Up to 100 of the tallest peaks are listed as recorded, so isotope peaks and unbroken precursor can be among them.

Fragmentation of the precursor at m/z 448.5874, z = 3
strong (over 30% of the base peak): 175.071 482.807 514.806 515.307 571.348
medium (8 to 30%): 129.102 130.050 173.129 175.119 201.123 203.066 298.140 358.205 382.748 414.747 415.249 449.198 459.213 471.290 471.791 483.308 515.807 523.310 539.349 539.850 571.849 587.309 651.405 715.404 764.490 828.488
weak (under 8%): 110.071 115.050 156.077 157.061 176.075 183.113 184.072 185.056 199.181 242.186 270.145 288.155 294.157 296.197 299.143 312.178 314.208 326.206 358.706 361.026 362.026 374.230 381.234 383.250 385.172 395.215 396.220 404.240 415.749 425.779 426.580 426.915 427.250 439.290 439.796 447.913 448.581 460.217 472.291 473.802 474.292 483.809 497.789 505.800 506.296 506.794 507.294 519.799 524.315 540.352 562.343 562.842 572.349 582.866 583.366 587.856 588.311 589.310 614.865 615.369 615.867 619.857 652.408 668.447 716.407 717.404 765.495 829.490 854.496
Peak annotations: 175.12 -> y1 +R, 312.18 -> y2 +H, 459.21 -> y3 +M(ox), 587.31 -> y4 +K, 294.16 -> y4^2+, 715.40 -> y5 +K, 358.21 -> y5^2+, 828.49 -> y6 +L, 414.75 -> y6^2+, 471.29 -> y7^2+ +L, 514.81 -> y8^2+ +S, 571.35 -> y9^2+ +L, 381.23 -> y9^3+, 614.87 -> y10^2+ +S, 203.07 -> b2 +DS, 395.22 -> y3-64, 523.31 -> y4-64, 651.41 -> y5-64, 326.21 -> y5-64^2+, 764.49 -> y6-64, 382.75 -> y6-64^2+, 439.29 -> y7-64^2+, 482.81 -> y8-64^2+, 505.80 -> y8-18^2+, 506.30 -> y8-17^2+, 539.35 -> y9-64^2+, 562.34 -> y9-18^2+, 582.87 -> y10-64^2+, 185.06 -> b2-18, 298.14 -> b3-18, 385.17 -> b4-18, 175.07 -> a2, 288.16 -> a3, 173.13 -> internal SL-28, 183.11 -> internal SL-18, 201.12 -> internal SL, 242.19 -> internal LK, 296.20 -> internal LSL-18, 314.21 -> internal LSL, 110.07 -> imm H, 176.08 -> a2 M+1, 299.14 -> b3-18 M+1, 358.71 -> y5^2+ M+1, 383.25 -> y6-64^2+ M+1, 396.22 -> y3-64 M+1, 415.25 -> y6^2+ M+1, 415.75 -> y6^2+ M+2, 439.80 -> y7-64^2+ M+1, 460.22 -> y3 M+1, 471.79 -> y7^2+ M+1, 472.29 -> y7^2+ M+2, 483.31 -> y8-64^2+ M+1, 483.81 -> y8-64^2+ M+2, 506.79 -> y8-17^2+ M+1, 507.29 -> y8-17^2+ M+2, 515.31 -> y8^2+ M+1, 515.81 -> y8^2+ M+2, 524.32 -> y4-64 M+1, 539.85 -> y9-64^2+ M+1, 540.35 -> y9-64^2+ M+2, 562.84 -> y9-18^2+ M+1, 571.85 -> y9^2+ M+1, 572.35 -> y9^2+ M+2, 583.37 -> y10-64^2+ M+1, 588.31 -> y4 M+1, 589.31 -> y4 M+2, 615.37 -> y10^2+ M+1, 615.87 -> y10^2+ M+2, 652.41 -> y5-64 M+1, 716.41 -> y5 M+1, 717.40 -> y5 M+2, 765.50 -> y6-64 M+1, 829.49 -> y6 M+1
Putative peptide: DSLSLLKKM(ox)HR
Match confidence: 99%
Theoretical neutral mass: 1342.7391 Da; Error: +0.9 ppm; Share of listed intensity explained: 88%; Cleavages seen: 10 of 10; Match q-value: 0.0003; Protein's organism: Homo sapiens; Neutral mass: 1342.740 Da

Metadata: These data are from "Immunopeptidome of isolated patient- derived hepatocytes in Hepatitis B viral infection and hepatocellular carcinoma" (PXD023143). Derived from Homo sapiens. Data were acquired on peptides that had not been treated with a protease. Peptides were fragmented with HCD and the spectra were recorded on Orbitrap Fusion Lumos.